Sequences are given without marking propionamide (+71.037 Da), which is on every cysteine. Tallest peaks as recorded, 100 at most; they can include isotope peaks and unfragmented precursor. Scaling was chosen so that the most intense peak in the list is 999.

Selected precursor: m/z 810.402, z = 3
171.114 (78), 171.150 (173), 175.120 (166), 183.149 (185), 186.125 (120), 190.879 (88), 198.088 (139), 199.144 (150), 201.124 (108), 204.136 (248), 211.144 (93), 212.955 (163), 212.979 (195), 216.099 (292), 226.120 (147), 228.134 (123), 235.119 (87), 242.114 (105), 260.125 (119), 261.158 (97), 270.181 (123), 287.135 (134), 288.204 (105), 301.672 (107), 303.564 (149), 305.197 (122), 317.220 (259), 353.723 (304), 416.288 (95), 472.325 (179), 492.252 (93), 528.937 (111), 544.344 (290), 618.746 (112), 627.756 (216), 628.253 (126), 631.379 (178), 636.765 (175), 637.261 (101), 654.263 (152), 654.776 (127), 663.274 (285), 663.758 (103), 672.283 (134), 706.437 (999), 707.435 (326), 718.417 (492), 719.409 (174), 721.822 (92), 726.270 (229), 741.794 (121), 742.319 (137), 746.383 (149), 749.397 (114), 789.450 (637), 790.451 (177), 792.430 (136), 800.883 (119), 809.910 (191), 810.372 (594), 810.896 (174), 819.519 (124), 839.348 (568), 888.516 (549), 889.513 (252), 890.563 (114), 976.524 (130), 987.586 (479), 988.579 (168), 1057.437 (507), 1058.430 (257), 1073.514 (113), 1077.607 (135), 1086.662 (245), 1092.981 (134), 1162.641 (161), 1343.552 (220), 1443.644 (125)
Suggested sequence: DSDHGDVLW(+31.99)NTAVVVASSGAVLGK
Confidence: fairly high, 90%
PTMs: dioxidation on W9 | Elemental formula: C104H165N29O38 | Calculated mass: 2428.1870 Da | Bond coverage: 14 of 23 | Source protein: Beta-ureidopropionase 1 (UPB1, A0A3Q1MFR9) | Location: 170-193 | Protein's organism: Bos taurus
Ions assigned: y2 (204.136), y3 (317.220), y4 (416.288), y6 (544.344), y7 (631.379), y8 (718.417), y9 (789.450), y10 (888.516), y11 (987.586), y12 (1086.662), b7 (726.270), b8 (839.348), b9 (1057.437), b11^2 (636.765), b12 (1343.552), b12^2 (672.283), b13^2 (721.822), y2-H2O (186.125), b11-H2O^2 (627.756), b12-H2O^2 (663.274), b12-NH3^2 (663.758), int. AV (171.114), int. VV-CO (171.150), int. NT-H2O (198.088), int. VV (199.144), int. NT (216.099), int. GAV (228.134), int. AVV (270.181), int. NTA (287.135), b11-H2O^2 isotope (628.253), b11^2 isotope (637.261), y9 isotope (790.451), y10 isotope (889.513)

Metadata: The sample was prepared from Bos taurus. Sample conditions: strain: German Holstein; material: kidney cortex and medulla; medium: total mixed ration, 15% crude protein. Digestion protease: trypsin. Which instrument? Q Exactive HF.